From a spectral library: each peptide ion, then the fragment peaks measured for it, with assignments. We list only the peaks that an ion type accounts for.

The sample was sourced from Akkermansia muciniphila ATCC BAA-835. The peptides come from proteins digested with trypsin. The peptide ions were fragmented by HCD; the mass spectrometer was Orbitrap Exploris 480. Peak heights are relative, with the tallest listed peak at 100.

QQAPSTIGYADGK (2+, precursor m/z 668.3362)
101.071|9.3 "a1", 129.102|54.1 "y1-H2O", 136.075|5.4 "imm(Y)", 147.112|5.4 "y1", 157.097|4.7 "int PS-CO", 185.092|7.3 "int PS", 186.124|12.6 "y2-H2O", 204.134|29.1 "y2",
239.114|25.0 "b2-H2O", 240.097|53.3 "b2-NH3", 257.124|25.8 "b2", 268.129|7.6 "int PST-H2O", 286.140|4.7 "int PST", 310.150|23.7 "b3-H2O", 311.134|22.3 "b3-NH3", 319.161|14.6 "y3",
328.161|18.2 "b3", 390.198|18.7 "y4", 408.188|5.2 "b4-NH3", 504.753|36.4 "y10(2+)", 553.261|11.9 "y5", 610.283|62.6 "y6", 659.323|72.3 "precursor-H2O(2+)", 765.389|6.6 "b8-H2O",
824.416|23.8 "y8", 911.447|26.2 "y9", 928.449|5.1 "b9-H2O", 990.487|6.9 "y10-H2O", 1008.500|100.0 "y10", 1079.537|46.0 "y11", 1114.515|11.4 "b11-H2O"
How sure: 90%